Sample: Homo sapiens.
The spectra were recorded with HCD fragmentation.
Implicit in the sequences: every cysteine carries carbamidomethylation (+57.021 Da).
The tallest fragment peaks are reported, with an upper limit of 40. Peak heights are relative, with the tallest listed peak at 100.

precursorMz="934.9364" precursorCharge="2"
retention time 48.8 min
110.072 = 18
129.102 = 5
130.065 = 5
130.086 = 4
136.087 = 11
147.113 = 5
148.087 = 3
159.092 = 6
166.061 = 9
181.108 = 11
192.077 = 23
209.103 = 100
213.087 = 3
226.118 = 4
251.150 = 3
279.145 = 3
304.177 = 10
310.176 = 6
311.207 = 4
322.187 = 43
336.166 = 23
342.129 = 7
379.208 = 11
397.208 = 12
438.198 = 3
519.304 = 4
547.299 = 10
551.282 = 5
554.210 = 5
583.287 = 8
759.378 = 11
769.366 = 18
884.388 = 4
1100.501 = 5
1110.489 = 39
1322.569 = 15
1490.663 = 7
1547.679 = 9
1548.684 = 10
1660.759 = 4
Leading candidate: AHIGPAPDPEDWWSYK
Conf.: 99%
Alternative assignments: none found
Chemical formula: C88H117N21O25
Calculated monoisotopic mass: 1867.8529 Da
Explained intensity: 82%
Measured neutral mass: 1867.858 Da
Stretches of unproven order: A1-H2, P5-A6, P7-D8, P9-E10
Explained peaks: 209.103 b2 | 322.187 b3 | 1110.489 y8 | 769.366 y5 | 110.072 imm. H | 1322.569 y10 | 397.208 y3 | 759.378 b8 | 181.108 a2 | 379.208 b4 | 547.299 b6 | 1548.684 y13 isotope | 304.177 b3-H2O | 1547.679 y13 | 583.287 y4 | 342.129 int(DPE) | 1490.663 y12 | 159.092 imm. W | 310.176 y2 | 147.113 y1 | 1100.501 b11 | 129.102 y1-H2O | 554.210 int(PDPED) | 884.388 y6 | 1660.759 y14 | 226.118 int(GPA) | 519.304 a6 | 130.086 y1-NH3 | 251.150 int(HI) | 213.087 int(PD)